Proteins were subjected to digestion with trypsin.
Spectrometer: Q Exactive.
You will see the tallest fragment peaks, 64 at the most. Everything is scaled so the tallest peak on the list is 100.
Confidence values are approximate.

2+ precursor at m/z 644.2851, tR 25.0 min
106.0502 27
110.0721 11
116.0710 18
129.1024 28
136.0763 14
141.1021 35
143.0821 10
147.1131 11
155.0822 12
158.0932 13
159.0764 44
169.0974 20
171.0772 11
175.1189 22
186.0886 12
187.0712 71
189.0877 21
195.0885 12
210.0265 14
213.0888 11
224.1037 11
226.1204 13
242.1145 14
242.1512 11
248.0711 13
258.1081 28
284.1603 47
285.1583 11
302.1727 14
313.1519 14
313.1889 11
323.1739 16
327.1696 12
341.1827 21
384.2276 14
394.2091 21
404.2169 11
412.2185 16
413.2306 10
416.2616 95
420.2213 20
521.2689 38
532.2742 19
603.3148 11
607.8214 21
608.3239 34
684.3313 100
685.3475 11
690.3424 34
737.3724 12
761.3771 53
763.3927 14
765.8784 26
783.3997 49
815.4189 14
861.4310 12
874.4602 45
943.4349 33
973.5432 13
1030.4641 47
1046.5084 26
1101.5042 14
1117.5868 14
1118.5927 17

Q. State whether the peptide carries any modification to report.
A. Yes. Modification list: carbamidomethylation on C5.

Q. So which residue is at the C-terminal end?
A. It is arginine (R).

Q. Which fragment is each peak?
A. 175.1189 = y(1), 420.2213 = y(4), 521.2689 = y(5), 684.3313 = y(6), 783.3997 = y(7), 943.4349 = y(8), 1030.4641 = y(9), 1101.5042 = y(10), 187.0712 = b(2), 258.1081 = b(3), 158.0932 = y(1)-NH3, 159.0764 = a(2), 136.0763 = immonium Y

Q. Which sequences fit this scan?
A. DAASC[Carbamidomethyl]VYTGTSR
Confidence: confident, 99%

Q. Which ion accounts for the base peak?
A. The peak at m/z 684.3313 is assigned to y(6), which represents the last 6 residues (YTGTSR), charge 1+.

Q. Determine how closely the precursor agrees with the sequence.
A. Against the calculated m/z of 644.2853, the error is -0.4 ppm.